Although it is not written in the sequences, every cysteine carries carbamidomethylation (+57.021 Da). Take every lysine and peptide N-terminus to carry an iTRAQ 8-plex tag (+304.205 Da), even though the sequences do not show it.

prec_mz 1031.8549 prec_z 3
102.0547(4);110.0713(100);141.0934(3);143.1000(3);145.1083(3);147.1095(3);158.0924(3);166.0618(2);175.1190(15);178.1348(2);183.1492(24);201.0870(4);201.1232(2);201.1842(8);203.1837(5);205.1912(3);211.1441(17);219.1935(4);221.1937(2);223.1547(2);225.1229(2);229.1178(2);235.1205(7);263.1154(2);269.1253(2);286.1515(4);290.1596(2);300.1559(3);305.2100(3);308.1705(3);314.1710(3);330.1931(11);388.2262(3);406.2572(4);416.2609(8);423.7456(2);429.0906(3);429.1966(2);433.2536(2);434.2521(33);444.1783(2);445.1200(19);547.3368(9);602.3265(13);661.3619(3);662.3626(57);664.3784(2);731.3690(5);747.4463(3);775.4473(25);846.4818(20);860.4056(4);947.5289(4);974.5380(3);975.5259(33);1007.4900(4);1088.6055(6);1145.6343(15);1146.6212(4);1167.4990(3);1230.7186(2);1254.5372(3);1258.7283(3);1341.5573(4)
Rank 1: ELDLAELGLHPLFSSCFEEGELQR
Posterior probability: 99%
Not ruled out: -
Mods: only the fixed ones
Error: -0.1 ppm
Share of listed intensity explained: 82%
Bond coverage: 18 of 23
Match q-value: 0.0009
Neutral mass: 3092.543 Da
Residues the ladder does not order: H10-F13, G20-E21, L22-Q23
Labelled peaks: 110.07: immonium H, 662.36: b3, 434.25: b1, 975.53: b6, 775.45: b4, 183.15: internal PL-CO, 846.48: b5, 211.14: internal PL, 175.12: y1, 1145.63: b8, 602.33: y5, 547.34: b2, 416.26: y3, 235.12: internal HP, 1088.61: b7, 731.37: y6, 1341.56: y11, 947.53: a6, 102.05: immonium E, 1146.62: b8 13C, 406.26: a1, 286.15: y2-NH3, 860.41: y7, 201.09: internal AE, 1007.49: y8, 747.45: a4, 1254.54: y10, 300.16: internal DLA, 305.21: cleaved tag, 1258.73: b9, 308.17: internal GLH, 314.17: internal LAE, 1167.50: y9, 158.09: y1-NH3, 229.12: internal LD, 429.20: internal DLAE, 1230.72: a9, 201.12: internal LD-CO

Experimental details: Material from Rattus rattus was analysed. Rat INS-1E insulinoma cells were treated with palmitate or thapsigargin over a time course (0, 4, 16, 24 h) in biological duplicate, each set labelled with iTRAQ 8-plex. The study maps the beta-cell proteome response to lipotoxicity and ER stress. Sample details: material: INS-1E insulinoma cells; strain: INS-1E. Enzyme used for proteolysis: trypsin. Spectra were recorded on LTQ Orbitrap Velos using HCD fragmentation.